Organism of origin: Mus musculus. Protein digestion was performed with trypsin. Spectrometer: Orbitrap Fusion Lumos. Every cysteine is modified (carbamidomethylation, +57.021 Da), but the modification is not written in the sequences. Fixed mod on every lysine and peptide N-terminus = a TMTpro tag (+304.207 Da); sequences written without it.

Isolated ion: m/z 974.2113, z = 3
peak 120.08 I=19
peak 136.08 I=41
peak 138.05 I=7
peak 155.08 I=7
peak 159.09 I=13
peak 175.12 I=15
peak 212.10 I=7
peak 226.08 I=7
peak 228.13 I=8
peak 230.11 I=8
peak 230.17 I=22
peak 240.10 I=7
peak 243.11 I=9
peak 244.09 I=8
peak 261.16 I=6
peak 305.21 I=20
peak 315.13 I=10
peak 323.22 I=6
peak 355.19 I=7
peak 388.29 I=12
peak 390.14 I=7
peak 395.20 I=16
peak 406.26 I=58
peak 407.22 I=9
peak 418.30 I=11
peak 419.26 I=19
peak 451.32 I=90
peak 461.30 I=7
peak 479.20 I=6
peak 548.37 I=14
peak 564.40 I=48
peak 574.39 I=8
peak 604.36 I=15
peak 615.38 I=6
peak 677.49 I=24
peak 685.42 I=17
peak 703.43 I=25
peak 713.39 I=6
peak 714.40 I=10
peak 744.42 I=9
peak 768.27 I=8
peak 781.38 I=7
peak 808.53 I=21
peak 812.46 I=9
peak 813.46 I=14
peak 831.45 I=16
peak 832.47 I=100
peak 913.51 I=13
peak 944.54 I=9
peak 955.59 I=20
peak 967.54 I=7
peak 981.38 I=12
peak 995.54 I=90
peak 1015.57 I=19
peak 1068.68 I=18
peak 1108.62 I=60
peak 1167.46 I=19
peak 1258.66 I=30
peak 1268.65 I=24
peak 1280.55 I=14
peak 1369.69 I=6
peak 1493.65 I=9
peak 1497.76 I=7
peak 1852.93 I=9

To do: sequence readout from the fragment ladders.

Precursor m/z 974.2113, charge 3+, neutral mass 2919.612 Da.

Reading the y ions from the C-terminus, with water plus a proton (19.018) as the start:
y1 451.32: +432.30 = K(+304.21)
y2 564.40: +113.08 = L/I
y3 677.49: +113.09 = L/I
y4 808.53: +131.04 = M
y5 955.59: +147.06 = F
y6 1068.68: +113.09 = L/I
Between the last y ion and the whole peptide (MH+): 1851.94 = a stretch that the mass alone does not identify

b series | from N-terminus | start H+ (1.007):
b1 406.26: +405.25 = T with the terminal +304.21
b3 604.36: +198.10 = a gap that could be P + T
b4 703.43: +99.07 = V
b5 832.47: +129.04 = E
b6 995.54: +163.07 = Y
b7 1108.62: +113.08 = L/I
b8 1268.65: +160.03 = C(+57.02)
b9 1369.69: +101.04 = T
b10 1497.76: +128.07 = Q
b(n) 1852.93: +355.17 = a stretch that the mass alone does not identify

Putting the steps together: T<gap 198.10>VEYLCTQ<gap 355.17>LFMLLK. This is not a full sequence. Mass does not tell L from I, so L stands for either.

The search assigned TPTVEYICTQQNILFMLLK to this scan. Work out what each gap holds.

PT weighs 198.100, for the gap of 198.10.
QNI weighs 355.186, for the gap of 355.17.
The peptide's calculated mass is 2919.610 Da.

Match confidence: 0.99
Peak annotations:
ion	m/z
Imm-F	120.08
Imm-Y	136.08
internal TQ-H2O	212.10
internal NI	228.13
internal TQ	230.11
internal QN	243.11
internal LF	261.16
whole tag	305.21
internal CTQ	390.14
b1	406.26
y1	451.32
y2	564.40
b3	604.36
y3	677.49
b4-H2O	685.42
b4	703.43
y4	808.53
b5	832.47
y5	955.59
a6	967.54
b6	995.54
y6	1068.68
b7	1108.62
b8	1268.65
b9	1369.69
b10	1497.76
b13	1852.93